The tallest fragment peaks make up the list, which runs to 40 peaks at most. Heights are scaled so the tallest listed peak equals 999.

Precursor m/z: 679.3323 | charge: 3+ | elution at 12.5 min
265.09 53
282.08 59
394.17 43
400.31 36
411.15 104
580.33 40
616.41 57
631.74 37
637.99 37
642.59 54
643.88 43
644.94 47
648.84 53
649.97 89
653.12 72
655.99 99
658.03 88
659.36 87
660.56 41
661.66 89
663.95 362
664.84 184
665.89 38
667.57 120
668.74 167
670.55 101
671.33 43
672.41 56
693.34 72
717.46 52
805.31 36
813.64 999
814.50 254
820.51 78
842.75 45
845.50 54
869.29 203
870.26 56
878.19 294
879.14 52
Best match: [+57.0215]-SHEPNAPGSASVQTSEKPR, probability 25%; or SH[+57.0215]EPNAPGSASVQTSEKPR, probability 15%
Positional isomers that this scan does not fully resolve.
Observed mass: 2034.975 Da
Fragment assignments under the best match: b2 (282.08), y3 (400.31), b3 (411.15), y5 (616.41), y13^2 (672.41), b6 (693.34), y6 (717.46), y16^2 (813.64), y7 (845.50), y17^2 (878.19)

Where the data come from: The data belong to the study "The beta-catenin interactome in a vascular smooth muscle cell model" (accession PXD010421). The sample was prepared from Rattus norvegicus. Conditions of this sample: strain: A10 (ATCC CRL-1476); material: aortic vascular smooth muscle cells; medium: high glucose DMEM with 10% fetal bovine serum; treatment: rabbit serum control pull-down; extract: immunoprecipitate eluate. The peptides come from proteins digested with trypsin. Acquisition details: instrument LTQ Orbitrap Elite, fragmentation CID. MS2 resolution: low (0.5 m/z tolerance).